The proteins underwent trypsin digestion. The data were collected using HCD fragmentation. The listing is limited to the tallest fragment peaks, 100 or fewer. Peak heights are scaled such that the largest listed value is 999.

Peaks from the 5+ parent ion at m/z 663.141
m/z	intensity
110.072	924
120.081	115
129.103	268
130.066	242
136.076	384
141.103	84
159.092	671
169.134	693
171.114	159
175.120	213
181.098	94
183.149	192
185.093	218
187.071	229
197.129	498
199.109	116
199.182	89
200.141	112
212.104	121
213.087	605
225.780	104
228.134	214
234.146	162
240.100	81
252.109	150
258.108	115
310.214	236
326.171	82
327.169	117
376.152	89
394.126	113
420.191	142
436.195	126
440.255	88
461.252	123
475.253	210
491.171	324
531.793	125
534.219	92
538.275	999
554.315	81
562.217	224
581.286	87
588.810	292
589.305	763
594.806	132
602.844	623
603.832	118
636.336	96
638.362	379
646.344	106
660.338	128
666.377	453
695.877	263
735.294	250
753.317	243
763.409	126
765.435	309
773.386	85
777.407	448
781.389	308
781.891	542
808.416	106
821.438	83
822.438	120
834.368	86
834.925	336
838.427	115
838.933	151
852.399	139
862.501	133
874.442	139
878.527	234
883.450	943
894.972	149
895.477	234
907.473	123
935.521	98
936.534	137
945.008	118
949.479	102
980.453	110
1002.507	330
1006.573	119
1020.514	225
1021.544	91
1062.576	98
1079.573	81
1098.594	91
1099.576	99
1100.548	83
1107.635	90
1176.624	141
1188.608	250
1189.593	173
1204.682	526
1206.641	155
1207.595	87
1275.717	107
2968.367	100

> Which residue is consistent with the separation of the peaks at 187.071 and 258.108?
Delta = 71.037; match: alanine (A) (residue mass 71.037).

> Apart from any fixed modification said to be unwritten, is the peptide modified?
None.

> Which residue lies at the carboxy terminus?
Residue: arginine (R).

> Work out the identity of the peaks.
y4: 538.275
y15^2+: 883.450
imm. H: 110.072
y15^3+: 589.305
imm. W: 159.092
y10^2+: 602.844
internal PD: 213.087
y10: 1204.682
y5: 666.377
y13^2+: 777.407
imm. Y: 136.076
y11^2+: 638.362
y14^2+: 834.925
b11-H2O: 1002.507
y6: 765.435
y12^2+: 695.877
y7: 878.527
b2: 187.071
b11: 1020.514
internal PDYDA: 562.217
internal PD-CO: 185.093
internal LN: 228.134
y1: 175.120
internal AV: 171.114
y15-H2O^2+: 874.442
b13^2+: 660.338
b16^2+: 822.438
y8: 1006.573
internal PTQ: 327.169
internal PT: 199.109
b3: 258.108
internal DYD: 394.126
internal LN-CO: 200.141
y11: 1275.717
internal PT-H2O: 181.098
y9: 1107.635
internal PDY: 376.152
y21^3+: 821.438
internal IPD: 326.171
b3-H2O: 240.100
y9^2+: 554.315

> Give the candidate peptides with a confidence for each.
EGAPTAVSHGLWLNIPDYDAPTQLVKPHER
Probability: 0.99
Alternative assignments: none in contention

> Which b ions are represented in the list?
b2, b3, b11, b13 and b16.

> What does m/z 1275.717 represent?
The ion y11 gives the peak at m/z 1275.717; it corresponds to the last 11 residues (APTQLVKPHER), charge 1+.

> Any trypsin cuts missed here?
No missed cleavages.